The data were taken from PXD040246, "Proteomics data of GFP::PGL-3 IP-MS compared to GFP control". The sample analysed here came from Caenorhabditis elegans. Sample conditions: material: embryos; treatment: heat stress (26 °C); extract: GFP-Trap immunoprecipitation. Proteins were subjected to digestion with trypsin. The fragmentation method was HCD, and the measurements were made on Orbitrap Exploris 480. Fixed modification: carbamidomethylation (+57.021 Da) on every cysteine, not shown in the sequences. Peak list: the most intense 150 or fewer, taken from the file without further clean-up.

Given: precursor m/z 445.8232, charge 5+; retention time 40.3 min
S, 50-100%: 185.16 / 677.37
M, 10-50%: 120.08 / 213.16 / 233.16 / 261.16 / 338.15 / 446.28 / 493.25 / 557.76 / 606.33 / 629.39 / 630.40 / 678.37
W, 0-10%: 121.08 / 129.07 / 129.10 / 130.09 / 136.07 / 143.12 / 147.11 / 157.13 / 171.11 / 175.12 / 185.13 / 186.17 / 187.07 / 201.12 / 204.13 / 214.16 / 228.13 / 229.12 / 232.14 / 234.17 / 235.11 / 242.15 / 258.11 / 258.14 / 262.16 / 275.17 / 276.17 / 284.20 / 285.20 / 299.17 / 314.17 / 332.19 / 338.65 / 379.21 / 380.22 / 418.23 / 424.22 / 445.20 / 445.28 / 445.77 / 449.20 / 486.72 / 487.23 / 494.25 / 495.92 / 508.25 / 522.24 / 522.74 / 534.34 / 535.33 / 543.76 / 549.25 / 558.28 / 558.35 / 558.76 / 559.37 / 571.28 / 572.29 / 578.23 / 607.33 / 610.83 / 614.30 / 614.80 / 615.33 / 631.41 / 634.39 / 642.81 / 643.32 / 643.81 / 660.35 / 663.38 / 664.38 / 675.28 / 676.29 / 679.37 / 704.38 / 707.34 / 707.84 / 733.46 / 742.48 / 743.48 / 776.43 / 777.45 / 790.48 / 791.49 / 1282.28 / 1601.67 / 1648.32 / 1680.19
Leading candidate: HFNAHHLDAALGEQLFYGGK (high, 99%)
Chemical formula: C102H145N29O28; Calculated mass: 2224.0814 Da; Matched intensity: 21%; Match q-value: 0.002; Taxon: Caenorhabditis elegans; Precursor neutral mass: 2224.080 Da; Order taken from the database: H1-D8, Q14-L15
Labelled peaks:
- 120.08: imm F
- 121.08: imm F 13C
- 129.10: y1-H2O
- 130.09: y1-NH3
- 136.07: imm Y
- 147.11: y1
- 204.13: y2
- 242.15: internal-ALG
- 258.11: internal-DAA
- 261.16: y3
- 262.16: y3 13C
- 424.22: y4
- 486.72: b8 2+
- 487.23: b8 2+ 13C
- 522.24: b9 2+
- 522.74: b9 2+ 13C
- 549.25: b10-NH3 2+
- 557.76: b10 2+
- 571.28: y5
- 614.30: b11 2+
- 614.80: b11 2+ 13C
- 642.81: b12 2+
- 707.34: b13 2+
- 707.84: b13 2+ 13C